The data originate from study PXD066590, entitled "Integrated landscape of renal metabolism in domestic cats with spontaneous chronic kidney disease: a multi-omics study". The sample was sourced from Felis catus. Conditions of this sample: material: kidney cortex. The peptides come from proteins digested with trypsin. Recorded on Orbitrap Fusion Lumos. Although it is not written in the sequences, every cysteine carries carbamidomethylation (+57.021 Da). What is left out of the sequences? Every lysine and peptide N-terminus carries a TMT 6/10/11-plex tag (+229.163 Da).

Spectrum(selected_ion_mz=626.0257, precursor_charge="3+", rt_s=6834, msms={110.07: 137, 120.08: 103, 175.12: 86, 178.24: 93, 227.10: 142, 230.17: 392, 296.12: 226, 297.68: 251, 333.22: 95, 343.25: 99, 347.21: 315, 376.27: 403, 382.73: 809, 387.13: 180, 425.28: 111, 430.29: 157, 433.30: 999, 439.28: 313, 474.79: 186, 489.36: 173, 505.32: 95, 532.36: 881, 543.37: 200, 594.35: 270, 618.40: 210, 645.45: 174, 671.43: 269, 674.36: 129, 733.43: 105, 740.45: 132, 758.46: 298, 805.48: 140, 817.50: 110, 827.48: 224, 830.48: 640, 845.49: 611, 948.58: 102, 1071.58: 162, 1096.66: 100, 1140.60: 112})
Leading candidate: LSIQSSPECIVGK
Probability correct: 99%
Not ruled out: none
Modified residues: only the fixed ones; Theoretical neutral mass: 1875.0541 Da; Error: +0.6 ppm; Share of listed intensity explained: 54%; Bonds covered: 11 of 12; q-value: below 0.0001; Protein: Transglutaminase-like domain-containing protein (F13A1, A0ABI7ZQ87); Neutral mass: 1875.055 Da; Order not shown by the fragments: P7-E8
Peak assignments: 376.27 is y1, 433.30 is y2, 532.36 is y3, 645.45 is y4, 805.48 is y5, 343.25 is b1, 430.29 is b2, 543.37 is b3, 671.43 is b4, 758.46 is b5, 845.49 is b6, 1071.58 is b8, 740.45 is b5-H2O, 827.48 is b6-H2O, 817.50 is a6, 227.10 is int(PE), 387.13 is int(PEC), 230.17 is cleaved tag
Apparently also in the isolation window: LNHVAIAVPDLEK, charge 3, m/z 626.38; its peaks: 505.32 is y2, 594.35 is b3, 618.40 is y3, 733.43 is y4, 830.48 is y5, 948.58 is b7